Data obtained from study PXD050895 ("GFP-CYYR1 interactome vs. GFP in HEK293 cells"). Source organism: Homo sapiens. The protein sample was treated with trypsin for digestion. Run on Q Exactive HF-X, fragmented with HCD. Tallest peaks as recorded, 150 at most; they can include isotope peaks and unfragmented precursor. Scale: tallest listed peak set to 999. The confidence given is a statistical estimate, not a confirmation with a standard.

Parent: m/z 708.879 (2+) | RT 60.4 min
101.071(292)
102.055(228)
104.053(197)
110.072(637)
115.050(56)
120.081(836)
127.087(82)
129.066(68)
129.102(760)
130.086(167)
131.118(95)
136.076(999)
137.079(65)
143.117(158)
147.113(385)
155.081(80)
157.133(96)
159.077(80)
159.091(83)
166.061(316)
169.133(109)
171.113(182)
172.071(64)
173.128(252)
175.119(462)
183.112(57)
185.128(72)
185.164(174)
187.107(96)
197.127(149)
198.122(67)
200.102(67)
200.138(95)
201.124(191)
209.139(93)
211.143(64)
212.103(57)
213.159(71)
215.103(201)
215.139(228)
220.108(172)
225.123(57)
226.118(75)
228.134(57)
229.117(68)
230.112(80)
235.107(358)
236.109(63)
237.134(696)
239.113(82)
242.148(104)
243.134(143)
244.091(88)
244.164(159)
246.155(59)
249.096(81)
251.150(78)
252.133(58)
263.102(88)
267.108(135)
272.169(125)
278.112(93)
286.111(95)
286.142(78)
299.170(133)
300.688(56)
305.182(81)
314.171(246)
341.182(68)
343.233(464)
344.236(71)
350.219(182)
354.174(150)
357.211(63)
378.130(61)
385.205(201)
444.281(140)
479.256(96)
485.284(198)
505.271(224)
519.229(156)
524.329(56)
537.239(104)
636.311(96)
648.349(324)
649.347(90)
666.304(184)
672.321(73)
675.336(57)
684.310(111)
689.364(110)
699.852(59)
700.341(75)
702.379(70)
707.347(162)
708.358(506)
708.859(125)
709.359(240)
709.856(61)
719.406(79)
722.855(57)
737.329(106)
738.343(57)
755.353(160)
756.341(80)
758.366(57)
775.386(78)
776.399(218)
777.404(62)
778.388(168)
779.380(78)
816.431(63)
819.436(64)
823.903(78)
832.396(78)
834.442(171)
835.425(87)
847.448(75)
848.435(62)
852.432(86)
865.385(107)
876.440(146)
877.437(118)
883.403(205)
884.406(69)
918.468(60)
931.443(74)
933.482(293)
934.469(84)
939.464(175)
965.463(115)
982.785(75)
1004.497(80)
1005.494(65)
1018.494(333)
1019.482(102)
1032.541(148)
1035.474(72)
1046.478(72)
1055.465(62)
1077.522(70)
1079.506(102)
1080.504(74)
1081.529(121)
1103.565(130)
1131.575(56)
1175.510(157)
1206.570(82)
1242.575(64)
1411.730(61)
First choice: VDVAVNCAGIAVASK
Reliability: good, 90%
Modified residues: none | Intensity explained: 12% | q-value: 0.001 | Neutral mass: 1415.743 Da | Residues the ladder does not order: V1-D2, C7-V12, A13-S14
Peaks accounted for: 147.113 [y1] | 305.182 [y3] | 819.436 [y9] | 933.482 [y10] | 1032.541 [y11] | 215.103 [b2] | 314.171 [b3] | 385.205 [b4] | 129.102 [y1-18] | 130.086 [y1-17] | 187.107 [a2] | 357.211 [a4]